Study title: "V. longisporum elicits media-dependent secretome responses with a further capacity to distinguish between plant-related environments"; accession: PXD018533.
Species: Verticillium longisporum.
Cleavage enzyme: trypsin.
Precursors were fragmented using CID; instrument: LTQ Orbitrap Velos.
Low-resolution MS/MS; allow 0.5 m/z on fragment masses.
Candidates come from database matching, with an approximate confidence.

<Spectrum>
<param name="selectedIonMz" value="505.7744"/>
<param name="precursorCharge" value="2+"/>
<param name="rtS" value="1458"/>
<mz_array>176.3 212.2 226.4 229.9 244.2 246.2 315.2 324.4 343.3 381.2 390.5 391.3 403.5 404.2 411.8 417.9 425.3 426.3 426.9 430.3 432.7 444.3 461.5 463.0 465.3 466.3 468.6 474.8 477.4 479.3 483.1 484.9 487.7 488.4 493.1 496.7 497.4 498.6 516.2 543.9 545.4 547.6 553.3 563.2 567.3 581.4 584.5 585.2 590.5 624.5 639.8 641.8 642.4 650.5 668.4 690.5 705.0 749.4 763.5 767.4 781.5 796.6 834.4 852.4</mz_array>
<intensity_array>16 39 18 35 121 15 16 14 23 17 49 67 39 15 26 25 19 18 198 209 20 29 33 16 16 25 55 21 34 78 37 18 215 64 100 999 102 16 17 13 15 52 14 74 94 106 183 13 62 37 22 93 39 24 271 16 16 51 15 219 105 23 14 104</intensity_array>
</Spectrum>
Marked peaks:
mz,ion
244.2,y2+
430.3,y3+
567.3,y4+
668.4,y5+
781.5,y6+
391.3,y6++
852.4,y7+
426.9,y7++
477.4,y8++
343.3,b4+
444.3,b5+
581.4,b6+
767.4,b7+
212.2,b3-H2O+
563.2,b6-H2O+
749.4,b7-H2O+
496.7,prec-H2O++
Best candidate: GTALTHWPK
Confidence: 0.99
Other possibilities: none
Modifications: none
Elemental formula: C47H71N13O12
Share of listed intensity explained: 60%
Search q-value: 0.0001
Observed mass: 1009.534 Da